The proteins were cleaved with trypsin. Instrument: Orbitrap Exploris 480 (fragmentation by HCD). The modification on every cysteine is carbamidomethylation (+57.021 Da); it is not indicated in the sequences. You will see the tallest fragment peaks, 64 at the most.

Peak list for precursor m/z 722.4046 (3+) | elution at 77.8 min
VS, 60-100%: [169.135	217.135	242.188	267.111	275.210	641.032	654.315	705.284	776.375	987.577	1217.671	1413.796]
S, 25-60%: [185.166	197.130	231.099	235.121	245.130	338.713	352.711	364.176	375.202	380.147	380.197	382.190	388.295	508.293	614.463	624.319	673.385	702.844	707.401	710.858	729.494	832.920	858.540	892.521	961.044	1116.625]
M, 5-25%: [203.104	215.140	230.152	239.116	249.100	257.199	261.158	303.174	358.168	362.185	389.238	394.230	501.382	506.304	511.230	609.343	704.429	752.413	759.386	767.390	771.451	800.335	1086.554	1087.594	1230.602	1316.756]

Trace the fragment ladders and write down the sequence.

The precursor has m/z 722.4046 and charge 3+, which gives a neutral mass of 2164.192 Da.

y ladder (C-terminus first), start = water + proton (19.018):
y2 275.210: +256.192 = a gap consistent with K + K
y3 388.295: +113.085 = L/I
y4 501.382: +113.087 = L/I
y5 614.463: +113.081 = L/I
y6 729.494: +115.031 = D
y7 858.540: +129.046 = E
y8 987.577: +129.037 = E
y9 1116.625: +129.048 = E
y10 1217.671: +101.046 = T
y12 1413.796: +196.125 = a gap that could be P + V
From the last y ion to the whole peptide (MH+): 751.40 = a stretch that the mass alone does not identify

b ions read from the N-terminal end; the starting point is a proton (1.007):
b2 245.130: +244.123 = a gap that could be F + P, or L/I + M
b3 382.190: +137.060 = H
b4 511.230: +129.040 = E
b5 624.319: +113.089 = L/I
b6 752.413: +128.094 = K

These steps get as far as <244.123>HELK<196.125>TEEEDLLL<256.192>, leaving the gaps open. Read L as L or I.

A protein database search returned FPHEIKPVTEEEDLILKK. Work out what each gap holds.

244.123 Da is FP, whose residues add up to 244.121.
196.125 Da is PV, whose residues add up to 196.121.
256.192 Da is KK, whose residues add up to 256.190.
Peptide mass: 2164.178 Da (calculated).

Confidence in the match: 99%
Peak assignments:
169.135: internal-PV-CO
197.130: internal-PV
203.104: internal-TE-CO
217.135: a2
231.099: internal-TE
235.121: internal-PH
239.116: internal-HE-CO
242.188: internal-IK
245.130: b2
249.100: internal-HE-H2O
257.199: y2-H2O
267.111: internal-HE
275.210: y2
362.185: internal-HEI-H2O
364.176: b3-H2O
380.197: internal-HEI
382.190: b3
388.295: y3
501.382: y4
508.293: internal-HEIK
511.230: b4
609.343: y10²⁺
614.463: y5
624.319: b5
641.032: y16³⁺
673.385: y17³⁺
707.401: y12²⁺
729.494: y6
752.413: b6
771.451: y13²⁺
776.375: b13²⁺
832.920: b14²⁺
858.540: y7
892.521: y15²⁺
961.044: y16²⁺
987.577: y8
1116.625: y9
1217.671: y10
1413.796: y12